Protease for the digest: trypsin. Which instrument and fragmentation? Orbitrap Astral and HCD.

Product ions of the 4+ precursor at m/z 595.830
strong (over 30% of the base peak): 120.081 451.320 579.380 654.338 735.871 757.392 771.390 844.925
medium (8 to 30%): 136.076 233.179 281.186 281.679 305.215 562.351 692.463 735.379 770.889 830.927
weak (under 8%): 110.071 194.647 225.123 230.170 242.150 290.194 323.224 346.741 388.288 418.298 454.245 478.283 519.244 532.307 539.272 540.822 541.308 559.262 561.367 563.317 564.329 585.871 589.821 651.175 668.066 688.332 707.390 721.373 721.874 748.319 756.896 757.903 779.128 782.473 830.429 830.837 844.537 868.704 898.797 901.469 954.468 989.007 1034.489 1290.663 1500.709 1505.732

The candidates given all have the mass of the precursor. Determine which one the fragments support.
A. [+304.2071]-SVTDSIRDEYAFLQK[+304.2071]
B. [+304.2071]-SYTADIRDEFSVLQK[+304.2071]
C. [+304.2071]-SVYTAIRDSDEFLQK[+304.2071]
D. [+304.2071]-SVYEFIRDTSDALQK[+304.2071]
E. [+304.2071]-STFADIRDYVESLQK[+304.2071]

[+304.2071]-SVTDSIRDEYAFLQK[+304.2071], labeled A.

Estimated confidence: almost certain
Fragment annotation: {"immonium F": 120.081, "immonium Y": 136.076, "LQ internal": 242.150, "y2-NH3++": 281.679, "y2++": 290.194, "tag ion": 305.215, "y1": 451.320, "b7++": 532.307, "y2-H2O": 561.367, "y2-NH3": 562.351, "y2": 579.380, "b8++": 589.821, "b9++": 654.338, "y3": 692.463, "b4": 707.390, "b10++": 735.871, "b11++": 771.390, "b12++": 844.925, "b13++": 901.469}